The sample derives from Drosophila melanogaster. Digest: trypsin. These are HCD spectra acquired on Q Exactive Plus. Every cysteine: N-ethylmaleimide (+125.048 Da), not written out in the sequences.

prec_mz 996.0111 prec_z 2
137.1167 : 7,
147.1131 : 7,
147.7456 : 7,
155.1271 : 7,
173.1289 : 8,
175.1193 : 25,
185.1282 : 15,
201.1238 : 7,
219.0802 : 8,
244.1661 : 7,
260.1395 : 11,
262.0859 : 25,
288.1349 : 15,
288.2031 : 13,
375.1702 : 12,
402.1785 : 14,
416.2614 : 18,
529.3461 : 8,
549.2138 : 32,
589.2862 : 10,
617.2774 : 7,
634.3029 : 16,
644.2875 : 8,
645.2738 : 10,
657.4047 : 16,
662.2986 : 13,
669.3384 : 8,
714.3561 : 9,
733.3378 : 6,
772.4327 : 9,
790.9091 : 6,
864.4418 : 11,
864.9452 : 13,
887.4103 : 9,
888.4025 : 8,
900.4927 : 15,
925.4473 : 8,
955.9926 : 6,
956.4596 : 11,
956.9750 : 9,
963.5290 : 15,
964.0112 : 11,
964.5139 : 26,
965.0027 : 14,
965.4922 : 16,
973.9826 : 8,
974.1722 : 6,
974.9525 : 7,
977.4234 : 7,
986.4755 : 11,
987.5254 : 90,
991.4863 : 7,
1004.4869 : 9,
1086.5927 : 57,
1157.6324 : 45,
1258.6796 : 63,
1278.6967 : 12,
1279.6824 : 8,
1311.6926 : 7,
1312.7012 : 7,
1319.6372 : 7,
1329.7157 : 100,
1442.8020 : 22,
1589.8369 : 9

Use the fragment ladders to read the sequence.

The neutral mass is 1990.008 Da for the 2+ precursor at m/z 996.0111.

y ladder, read from the C-terminal end, beginning with water plus a proton (19.018):
y1 175.1193: +156.1015 = R
y2 288.2031: +113.0838 = L/I
y3 416.2614: +128.0583 = Q
y4 529.3461: +113.0847 = L/I
y5 657.4047: +128.0586 = Q
y6 772.4327: +115.0280 = D
y7 900.4927: +128.0600 = Q
y8 987.5254: +87.0327 = S
y9 1086.5927: +99.0673 = V
y10 1157.6324: +71.0397 = A
y11 1258.6796: +101.0472 = T
y12 1329.7157: +71.0361 = A
y13 1442.8020: +113.0863 = L/I
y14 1589.8369: +147.0349 = M(+15.99)
Between the last y ion and the whole peptide (MH+): 401.18 = a stretch that the mass alone does not identify

b ladder, starting at 1.007 for a proton, read from the N-terminus:
b2 288.1349: +287.1276 = a gap (could be M + R, or T + W, in either order)
b3 402.1785: +114.0436 = N
b4 549.2138: +147.0353 = M(+15.99)
b5 662.2986: +113.0848 = L/I
b6 733.3378: +71.0392 = A
b? 1004.4869: +271.1491 = a stretch that the mass alone does not identify

So far the sequence reads [287.1276]NM[+15.9949]LATAVSQDQLQLR, with masses in place of the unread parts. Each L may be isoleucine.

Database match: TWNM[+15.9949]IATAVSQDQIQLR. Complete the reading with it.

- TW: calculated 287.127, observed 287.1276
Calculated mass 1989.994 Da; observed 1990.008 Da.

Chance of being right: 99%
Peak assignments: 175.1193 y1, 288.2031 y2, 416.2614 y3, 529.3461 y4, 657.4047 y5, 772.4327 y6, 900.4927 y7, 987.5254 y8, 1086.5927 y9, 1157.6324 y10, 1258.6796 y11, 1329.7157 y12, 1442.8020 y13, 1589.8369 y14, 288.1349 b2, 402.1785 b3, 549.2138 b4, 662.2986 b5, 733.3378 b6, 1004.4869 b9, 644.2875 b5-H2O, 645.2738 b5-NH3, 669.3384 b6-CH4SO, 887.4103 b8-H2O, 888.4025 b8-NH3, 986.4755 b9-H2O, 260.1395 a2, 634.3029 a5, 964.0112 parent-CH4SO^2, 185.1282 int. IA, 262.0859 int. NM[+15.9949], 375.1702 int. NM[+15.9949]I